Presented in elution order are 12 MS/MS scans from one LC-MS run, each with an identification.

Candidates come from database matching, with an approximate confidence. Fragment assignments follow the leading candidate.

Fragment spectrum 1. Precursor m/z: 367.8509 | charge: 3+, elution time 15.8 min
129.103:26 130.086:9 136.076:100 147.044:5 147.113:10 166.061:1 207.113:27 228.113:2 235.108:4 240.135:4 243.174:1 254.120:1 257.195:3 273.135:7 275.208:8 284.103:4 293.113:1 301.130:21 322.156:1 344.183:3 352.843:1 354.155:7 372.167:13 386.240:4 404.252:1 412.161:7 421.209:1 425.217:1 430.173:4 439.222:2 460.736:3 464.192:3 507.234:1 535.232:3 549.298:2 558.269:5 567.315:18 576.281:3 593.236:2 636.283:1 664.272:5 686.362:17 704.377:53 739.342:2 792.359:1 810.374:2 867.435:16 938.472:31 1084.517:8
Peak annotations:
m/z 147.113: y1 +K
m/z 275.208: y2 +K
m/z 404.252: y3 +E
m/z 567.315: y4 +Y
m/z 704.377: y5 +H
m/z 867.435: y6 +Y
m/z 938.472: y7 +A
m/z 235.108: b2 +YA
m/z 535.232: b4 +YH
m/z 129.103: y1-H2O
m/z 130.086: y1-NH3
m/z 257.195: y2-H2O
m/z 386.240: y3-H2O
m/z 549.298: y4-H2O
m/z 686.362: y5-H2O
m/z 344.183: y5-NH3²⁺
m/z 425.217: y6-H2O²⁺
m/z 460.736: y7-H2O²⁺
m/z 207.113: a2
m/z 507.234: a4
m/z 273.135: int YH-CO
m/z 293.113: int YE
m/z 301.130: int YH
m/z 372.167: int AYH
m/z 412.161: int HYE-H2O
m/z 421.209: int YEK
m/z 430.173: int HYE
m/z 464.192: int YHY
m/z 558.269: int HYEK
m/z 593.236: int YHYE
m/z 136.076: Y immonium
Call: YAYHYEKK
Estimated confidence: near certain, 99%
Mods: none
Calculated monoisotopic mass: 1100.5291 Da
Matched intensity: 88%
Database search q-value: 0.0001
Observed mass: 1100.531 Da
Order not fixed by the main ion series: none

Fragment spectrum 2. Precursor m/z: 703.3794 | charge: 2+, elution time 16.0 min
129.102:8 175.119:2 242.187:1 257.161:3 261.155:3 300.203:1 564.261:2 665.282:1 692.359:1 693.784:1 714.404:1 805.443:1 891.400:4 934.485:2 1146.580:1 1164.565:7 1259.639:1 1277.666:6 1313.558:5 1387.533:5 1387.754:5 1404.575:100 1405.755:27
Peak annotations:
m/z 261.155: y2 +NK
m/z 564.261: y5 +SSE
m/z 692.359: y6 +K
m/z 805.443: y7 +I
m/z 934.485: y8 +E
m/z 1164.565: y10 +TE
m/z 1277.666: y11 +L
m/z 242.187: b2 +KL
m/z 714.404: b6
m/z 1259.639: b11
m/z 129.102: y1-H2O
m/z 1405.755: p
Call: KLTEEIKSSENK
Estimated confidence: very likely, 90%
Mods: none
Calculated monoisotopic mass: 1404.7460 Da
Matched intensity: 32%
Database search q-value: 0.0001
Observed mass: 1404.744 Da
Order not fixed by the main ion series: T3-E4, S8-E10

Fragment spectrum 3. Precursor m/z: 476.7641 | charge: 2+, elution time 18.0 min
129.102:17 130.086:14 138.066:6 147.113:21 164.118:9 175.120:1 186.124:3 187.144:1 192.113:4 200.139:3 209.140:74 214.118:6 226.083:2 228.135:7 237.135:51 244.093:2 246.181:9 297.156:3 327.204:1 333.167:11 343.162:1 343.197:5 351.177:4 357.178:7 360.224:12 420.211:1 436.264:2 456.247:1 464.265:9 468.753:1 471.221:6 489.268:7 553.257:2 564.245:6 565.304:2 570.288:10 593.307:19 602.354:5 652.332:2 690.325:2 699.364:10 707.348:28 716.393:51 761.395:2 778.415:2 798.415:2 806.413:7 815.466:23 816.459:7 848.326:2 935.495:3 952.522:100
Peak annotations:
m/z 147.113: y1 +K
m/z 246.181: y2 +V
m/z 360.224: y3 +N
m/z 489.268: y4 +E
m/z 602.354: y5 +L
m/z 716.393: y6 +N
m/z 815.466: y7 +V
m/z 237.135: b2 +HV
m/z 351.177: b3 +N
m/z 464.265: b4 +L
m/z 593.307: b5 +E
m/z 297.156: b5²⁺
m/z 707.348: b6 +N
m/z 806.413: b7 +V
m/z 129.102: y1-H2O
m/z 130.086: y1-NH3
m/z 343.197: y3-NH3
m/z 699.364: y6-NH3
m/z 333.167: b3-H2O
m/z 690.325: b6-NH3
m/z 209.140: a2
m/z 436.264: a4
m/z 952.522: p
m/z 186.124: int VN-CO
m/z 200.139: int NL-CO
m/z 214.118: int VN
m/z 226.083: int EN-H2O
m/z 228.135: int NL
m/z 244.093: int EN
m/z 327.204: int VNL
m/z 343.162: int ENV
m/z 357.178: int NLE
m/z 456.247: int VNLE
m/z 471.221: int NLEN
Call: HVNLENVK
Estimated confidence: near certain, 99%
Mods: none
Calculated monoisotopic mass: 951.5138 Da
Matched intensity: 89%
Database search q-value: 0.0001
Observed mass: 951.514 Da
Order not fixed by the main ion series: none

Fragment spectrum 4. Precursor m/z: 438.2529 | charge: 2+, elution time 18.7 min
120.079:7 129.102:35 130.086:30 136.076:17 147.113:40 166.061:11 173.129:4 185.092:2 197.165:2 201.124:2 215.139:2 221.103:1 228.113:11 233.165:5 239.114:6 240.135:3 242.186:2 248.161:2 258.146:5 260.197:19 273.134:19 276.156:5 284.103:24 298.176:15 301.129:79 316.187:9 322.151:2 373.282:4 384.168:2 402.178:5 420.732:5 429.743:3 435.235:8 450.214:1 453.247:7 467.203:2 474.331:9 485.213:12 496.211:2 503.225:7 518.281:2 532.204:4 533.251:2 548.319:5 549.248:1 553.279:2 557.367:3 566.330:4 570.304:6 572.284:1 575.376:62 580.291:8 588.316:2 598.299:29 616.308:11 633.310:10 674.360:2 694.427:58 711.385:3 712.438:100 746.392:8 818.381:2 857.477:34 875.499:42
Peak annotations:
m/z 147.113: y1 +K
m/z 260.197: y2 +I
m/z 373.282: y3 +I
m/z 474.331: y4 +T
m/z 575.376: y5 +T
m/z 712.438: y6 +H
m/z 301.129: b2 +YH
m/z 402.178: b3 +T
m/z 503.225: b4 +T
m/z 616.308: b5 +I
m/z 129.102: y1-H2O
m/z 130.086: y1-NH3
m/z 242.186: y2-H2O
m/z 557.367: y5-H2O
m/z 694.427: y6-H2O
m/z 384.168: b3-H2O
m/z 485.213: b4-H2O
m/z 598.299: b5-H2O
m/z 711.385: b6-H2O
m/z 273.134: a2
m/z 588.316: a5
m/z 429.743: p-NH3²⁺
m/z 875.499: p
m/z 215.139: int TI
m/z 221.103: int HT-H2O
m/z 239.114: int HT
m/z 298.176: int TTI-H2O
m/z 316.187: int TTI
m/z 453.247: int HTTI
m/z 136.076: Y immonium
Call: YHTTIIK
Estimated confidence: near certain, 99%
Mods: none
Calculated monoisotopic mass: 874.4913 Da
Matched intensity: 77%
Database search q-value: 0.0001
Observed mass: 874.491 Da
Order not fixed by the main ion series: none

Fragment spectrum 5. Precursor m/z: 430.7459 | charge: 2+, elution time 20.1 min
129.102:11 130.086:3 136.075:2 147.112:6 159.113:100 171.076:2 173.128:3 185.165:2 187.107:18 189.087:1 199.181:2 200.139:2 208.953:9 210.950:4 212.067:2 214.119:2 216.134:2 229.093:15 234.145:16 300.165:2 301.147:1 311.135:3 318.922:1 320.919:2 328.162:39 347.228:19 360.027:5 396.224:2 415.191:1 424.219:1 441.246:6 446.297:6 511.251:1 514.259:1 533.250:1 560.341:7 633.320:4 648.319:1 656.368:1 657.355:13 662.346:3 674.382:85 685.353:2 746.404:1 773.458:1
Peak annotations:
m/z 147.112: y1 +K
m/z 234.145: y2 +S
m/z 347.228: y3 +I
m/z 446.297: y4 +V
m/z 560.341: y5 +N
m/z 674.382: y6 +N
m/z 773.458: y7 +V
m/z 187.107: b2 +SV
m/z 301.147: b3 +N
m/z 415.191: b4 +N
m/z 514.259: b5 +V
m/z 129.102: y1-H2O
m/z 130.086: y1-NH3
m/z 216.134: y2-H2O
m/z 656.368: y6-H2O
m/z 657.355: y6-NH3
m/z 159.113: a2
m/z 214.119: int VN
m/z 229.093: int NN
m/z 328.162: int VNN
m/z 441.246: int NNVI
Call: SVNNVISK
Estimated confidence: near certain, 99%
Mods: none
Calculated monoisotopic mass: 859.4763 Da
Matched intensity: 85%
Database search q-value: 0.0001
Observed mass: 859.477 Da
Order not fixed by the main ion series: none

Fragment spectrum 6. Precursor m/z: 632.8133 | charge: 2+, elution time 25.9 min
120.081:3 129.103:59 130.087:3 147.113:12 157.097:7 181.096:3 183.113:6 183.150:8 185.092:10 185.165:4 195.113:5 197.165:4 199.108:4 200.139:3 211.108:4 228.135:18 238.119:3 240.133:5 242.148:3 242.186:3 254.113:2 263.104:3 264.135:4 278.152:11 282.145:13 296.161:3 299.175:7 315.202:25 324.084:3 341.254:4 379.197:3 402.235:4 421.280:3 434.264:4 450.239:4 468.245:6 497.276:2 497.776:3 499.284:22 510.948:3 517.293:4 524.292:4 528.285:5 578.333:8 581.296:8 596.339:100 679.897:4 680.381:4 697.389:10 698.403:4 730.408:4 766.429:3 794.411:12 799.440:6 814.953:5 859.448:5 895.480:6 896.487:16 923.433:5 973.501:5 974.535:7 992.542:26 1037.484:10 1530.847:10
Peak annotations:
m/z 147.113: y1 +K
m/z 434.264: y4 +SSL
m/z 581.296: y5 +M[Oxidation]
m/z 794.411: y7 +NV
m/z 923.433: y8 +E
m/z 1037.484: y9 +N
m/z 228.135: b2 +LN
m/z 129.103: y1-H2O
m/z 130.087: y1-NH3
m/z 242.186: y2-H2O
m/z 282.145: y5-H2O²⁺
m/z 730.408: y7-CH4SO
m/z 859.448: y8-CH4SO
m/z 973.501: y9-CH4SO
m/z 211.108: b2-NH3
m/z 200.139: a2
Call: LNNENVM[Oxidation]SSLK
Estimated confidence: near certain, 99%
Mods: oxidation on M7
Calculated monoisotopic mass: 1263.6129 Da
Matched intensity: 30%
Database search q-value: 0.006
Observed mass: 1263.612 Da
Order not fixed by the main ion series: L1-N2, N5-V6, S8-L10

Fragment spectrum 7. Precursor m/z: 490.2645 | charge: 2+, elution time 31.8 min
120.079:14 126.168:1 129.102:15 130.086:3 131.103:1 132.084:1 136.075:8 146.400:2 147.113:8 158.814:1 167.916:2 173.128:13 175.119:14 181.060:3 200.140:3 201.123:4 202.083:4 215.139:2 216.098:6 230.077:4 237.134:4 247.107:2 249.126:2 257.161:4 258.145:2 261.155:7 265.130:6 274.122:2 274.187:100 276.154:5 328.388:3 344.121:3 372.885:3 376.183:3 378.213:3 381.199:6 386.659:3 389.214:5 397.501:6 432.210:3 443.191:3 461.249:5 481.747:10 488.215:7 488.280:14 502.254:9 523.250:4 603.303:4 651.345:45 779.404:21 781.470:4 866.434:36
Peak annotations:
m/z 175.119: y1 +R
m/z 274.187: y2 +V
m/z 389.214: y3 +D
m/z 488.280: y4 +V
m/z 651.345: y5 +Y
m/z 779.404: y6 +Q
m/z 866.434: y7 +S
m/z 201.123: b2 +IS
m/z 257.161: y2-NH3
m/z 381.199: y6-H2O²⁺
m/z 173.128: a2
m/z 481.747: p-NH3²⁺
m/z 216.098: int SQ
m/z 136.075: Y immonium
Call: ISQYVDVR
Estimated confidence: near certain, 99%
Mods: none
Calculated monoisotopic mass: 978.5134 Da
Matched intensity: 65%
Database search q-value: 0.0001
Observed mass: 978.514 Da
Order not fixed by the main ion series: none

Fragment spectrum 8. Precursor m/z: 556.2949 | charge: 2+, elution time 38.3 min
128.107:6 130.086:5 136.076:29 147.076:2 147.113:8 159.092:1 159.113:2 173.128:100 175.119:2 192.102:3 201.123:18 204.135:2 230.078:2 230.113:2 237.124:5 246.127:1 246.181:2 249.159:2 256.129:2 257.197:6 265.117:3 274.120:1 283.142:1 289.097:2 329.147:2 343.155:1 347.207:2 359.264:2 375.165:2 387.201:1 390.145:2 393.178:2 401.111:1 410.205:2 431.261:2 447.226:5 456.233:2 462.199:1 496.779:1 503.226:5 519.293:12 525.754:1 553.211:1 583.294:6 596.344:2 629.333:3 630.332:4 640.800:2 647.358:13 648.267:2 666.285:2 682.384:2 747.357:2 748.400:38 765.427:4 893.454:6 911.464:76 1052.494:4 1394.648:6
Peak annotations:
m/z 147.113: y1 +K
m/z 246.181: y2 +V
m/z 359.264: y3 +I
m/z 519.293: y4 +C[Carbamidomethyl]
m/z 647.358: y5 +Q
m/z 748.400: y6 +T
m/z 911.464: y7 +Y
m/z 456.233: y7²⁺
m/z 201.123: b2 +SI
m/z 130.086: y1-NH3
m/z 630.332: y5-NH3
m/z 893.454: y7-H2O
m/z 447.226: b4-H2O
m/z 173.128: a2
m/z 230.113: int TQ
m/z 237.124: int YT-CO
m/z 246.127: int C[Carbamidomethyl]I-CO
m/z 265.117: int YT
m/z 274.120: int C[Carbamidomethyl]I
m/z 289.097: int QC[Carbamidomethyl]
m/z 375.165: int YTQ-H2O
m/z 390.145: int TQC[Carbamidomethyl]
m/z 393.178: int YTQ
m/z 503.226: int TQC[Carbamidomethyl]I
m/z 136.076: Y immonium
Call: SIYTQC[Carbamidomethyl]IVK
Estimated confidence: near certain, 99%
Mods: carbamidomethylation on C6
Calculated monoisotopic mass: 1110.5743 Da
Matched intensity: 81%
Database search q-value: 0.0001
Observed mass: 1110.575 Da
Order not fixed by the main ion series: S1-I2

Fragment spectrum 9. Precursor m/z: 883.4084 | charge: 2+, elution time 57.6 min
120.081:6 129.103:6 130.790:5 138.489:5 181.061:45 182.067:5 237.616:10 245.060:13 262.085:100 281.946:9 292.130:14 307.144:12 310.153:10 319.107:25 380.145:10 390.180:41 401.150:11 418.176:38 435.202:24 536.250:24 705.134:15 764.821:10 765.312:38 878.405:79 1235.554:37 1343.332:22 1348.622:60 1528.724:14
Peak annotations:
m/z 307.144: y2 +C[Carbamidomethyl]K
m/z 435.202: y3 +Q
m/z 536.250: y4 +T
m/z 765.312: y6 +ND
m/z 878.405: y7 +L
m/z 1235.554: y10 +DLE
m/z 262.085: b2 +NM[Oxidation]
m/z 319.107: b3 +G
m/z 418.176: b4 +V
m/z 129.103: y1-H2O
m/z 245.060: b2-NH3
m/z 401.150: b4-NH3
m/z 390.180: a4
Call: NM[Oxidation]GVLDLELNDTQC[Carbamidomethyl]K
Estimated confidence: near certain, 99%
Mods: oxidation on M2 and carbamidomethylation on C14
Calculated monoisotopic mass: 1764.8022 Da
Matched intensity: 65%
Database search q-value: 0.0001
Observed mass: 1764.802 Da
Order not fixed by the main ion series: N1-M2, D6-E8, N10-D11, C14-K15

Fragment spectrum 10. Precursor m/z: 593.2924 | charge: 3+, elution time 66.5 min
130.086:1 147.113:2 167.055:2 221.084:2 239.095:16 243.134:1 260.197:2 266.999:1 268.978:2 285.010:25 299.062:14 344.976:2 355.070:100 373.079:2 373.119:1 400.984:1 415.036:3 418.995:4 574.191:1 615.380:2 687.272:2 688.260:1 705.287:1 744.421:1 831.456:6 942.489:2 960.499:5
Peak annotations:
m/z 147.113: y1 +K
m/z 260.197: y2 +L
m/z 615.380: y5 +QNL
m/z 744.421: y6 +E
m/z 831.456: y7 +S
m/z 960.499: y8 +E
m/z 705.287: b6
m/z 130.086: y1-NH3
m/z 942.489: y8-H2O
m/z 574.191: b5-H2O
m/z 687.272: b6-H2O
m/z 688.260: b6-NH3
Call: NSC[Carbamidomethyl]ETLLESEQNLLK
Estimated confidence: very likely, 90%
Mods: carbamidomethylation on C3
Calculated monoisotopic mass: 1776.8564 Da
Matched intensity: 13%
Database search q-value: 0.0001
Observed mass: 1776.855 Da
Order not fixed by the main ion series: N1-L6, Q11-L13

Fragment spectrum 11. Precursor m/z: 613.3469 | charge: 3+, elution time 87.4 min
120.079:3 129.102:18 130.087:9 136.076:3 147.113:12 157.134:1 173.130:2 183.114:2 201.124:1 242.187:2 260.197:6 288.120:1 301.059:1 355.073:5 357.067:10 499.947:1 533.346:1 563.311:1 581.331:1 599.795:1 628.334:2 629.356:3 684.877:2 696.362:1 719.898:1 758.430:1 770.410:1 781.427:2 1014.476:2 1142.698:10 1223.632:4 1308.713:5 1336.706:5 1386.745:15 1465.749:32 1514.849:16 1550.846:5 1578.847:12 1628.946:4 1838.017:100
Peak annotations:
m/z 147.113: y1 +K
m/z 260.197: y2 +L
m/z 1142.698: y9
m/z 629.356: y10²⁺ +D
m/z 1386.745: y11 +E
m/z 1514.849: y12 +K
m/z 581.331: b5
m/z 696.362: b6 +D
m/z 1223.632: b10
m/z 1336.706: b11 +I
m/z 1465.749: b12 +E
m/z 1578.847: b13 +I
m/z 129.102: y1-H2O
m/z 130.087: y1-NH3
m/z 242.187: y2-H2O
m/z 684.877: y11-H2O²⁺
m/z 563.311: b5-H2O
m/z 183.114: a2
m/z 1308.713: a11
m/z 1550.846: a13
Call: [Gln->pyro-Glu]-QVIKEDLEREIEILK
Estimated confidence: near certain, 99%
Mods: cyclisation to pyroglutamate on the N-terminus
Calculated monoisotopic mass: 1837.0197 Da
Matched intensity: 53%
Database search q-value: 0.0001
Observed mass: 1837.019 Da
Order not fixed by the main ion series: Q1-I3, L7-E10

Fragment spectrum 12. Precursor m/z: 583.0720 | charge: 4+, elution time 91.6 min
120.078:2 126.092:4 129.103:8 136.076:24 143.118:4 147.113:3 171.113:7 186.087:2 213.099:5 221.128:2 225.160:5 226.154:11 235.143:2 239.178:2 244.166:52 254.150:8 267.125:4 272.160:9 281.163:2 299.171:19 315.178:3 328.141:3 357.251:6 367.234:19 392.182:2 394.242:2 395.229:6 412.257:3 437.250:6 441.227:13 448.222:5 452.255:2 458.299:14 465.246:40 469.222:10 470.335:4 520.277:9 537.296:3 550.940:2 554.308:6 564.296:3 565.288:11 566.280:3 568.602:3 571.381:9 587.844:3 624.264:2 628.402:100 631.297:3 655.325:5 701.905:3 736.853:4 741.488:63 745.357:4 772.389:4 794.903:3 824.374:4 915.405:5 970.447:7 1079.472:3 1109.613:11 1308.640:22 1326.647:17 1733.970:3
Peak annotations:
m/z 147.113: y1 +K
m/z 244.166: y2 +P
m/z 357.251: y3 +L
m/z 458.299: y4 +T
m/z 571.381: y5 +L
m/z 628.402: y6 +G
m/z 741.488: y7 +L
m/z 186.087: b2 +QG
m/z 299.171: b3 +L
m/z 412.257: b4 +L
m/z 970.447: b9
m/z 1326.647: b12 +KLD
m/z 745.357: b13²⁺ +Y
m/z 794.903: b14²⁺ +V
m/z 129.103: y1-H2O
m/z 226.154: y2-H2O
m/z 281.163: b3-H2O
m/z 394.242: b4-H2O
m/z 395.229: b4-NH3
m/z 452.255: b5-NH3
m/z 824.374: b8-NH3
m/z 1308.640: b12-H2O
m/z 655.325: b12-NH3²⁺
m/z 736.853: b13-NH3²⁺
m/z 143.118: int GL-CO
m/z 171.113: int GL
m/z 254.150: int GLT-H2O
m/z 272.160: int GLT
m/z 392.182: int LDY
m/z 520.277: int KLDY
m/z 136.076: Y immonium
Call: QGLLGENEEKLDYVLGLTLPK
Estimated confidence: near certain, 99%
Mods: none
Calculated monoisotopic mass: 2328.2577 Da
Matched intensity: 68%
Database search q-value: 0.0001
Observed mass: 2328.259 Da
Order not fixed by the main ion series: Q1-G2, G5-E9, K10-D12

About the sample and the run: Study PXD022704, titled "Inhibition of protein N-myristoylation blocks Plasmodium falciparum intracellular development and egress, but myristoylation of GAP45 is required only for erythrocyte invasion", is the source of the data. Sample species: Plasmodium falciparum 3D7. The study tests how inhibiting N-myristoyltransferase with IMP-1002 during schizogony affects protein myristoylation in synchronized blood-stage Plasmodium falciparum. Parasites were metabolically labelled with the myristic acid analogue YnMyr for 11 hours (34 to 45 hours post-invasion) in the presence of IMP-1002 or DMSO. Labelled proteins were click-tagged, enriched on neutravidin and quantified label-free, with 3 biological replicates each injected 3 times. Protease used: trypsin. Analysis was carried out on Q Exactive.